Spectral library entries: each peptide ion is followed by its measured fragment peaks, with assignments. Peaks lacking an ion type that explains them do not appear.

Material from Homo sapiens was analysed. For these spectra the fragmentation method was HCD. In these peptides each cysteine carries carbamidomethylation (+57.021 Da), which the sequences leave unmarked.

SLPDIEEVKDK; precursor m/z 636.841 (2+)
<peaks>
129.103[14] [y1-H2O]
130.087[5] [y1-NH3]
147.114[7] [y1]
173.129[69] [a2]
185.093[16] [int. PD-CO]
201.125[14] [b2]
213.088[58] [int. PD]
228.172[3] [int. VK]
244.130[4] [y2-H2O]
262.141[15] [y2]
298.178[4] [b3]
326.173[14] [int. LPD]
358.163[5] [int. DIE]
372.178[5] [int. IEE]
372.226[5] [y3-H2O]
390.237[13] [y3]
430.741[5] [y7²⁺]
455.217[10] [int. PDIE]
487.204[4] [int. DIEE]
488.259[4] [y8²⁺]
489.306[17] [y4]
527.777[12] [y9-H2O²⁺]
536.782[100] [y9²⁺]
584.259[13] [int. PDIEE]
600.339[5] [y5-H2O]
618.349[14] [y5]
683.326[11] [int. PDIEEV]
729.381[9] [y6-H2O]
747.392[31] [y6]
860.476[41] [y7]
975.505[30] [y8]
1072.557[47] [y9]
</peaks>
Posterior probability: 0.99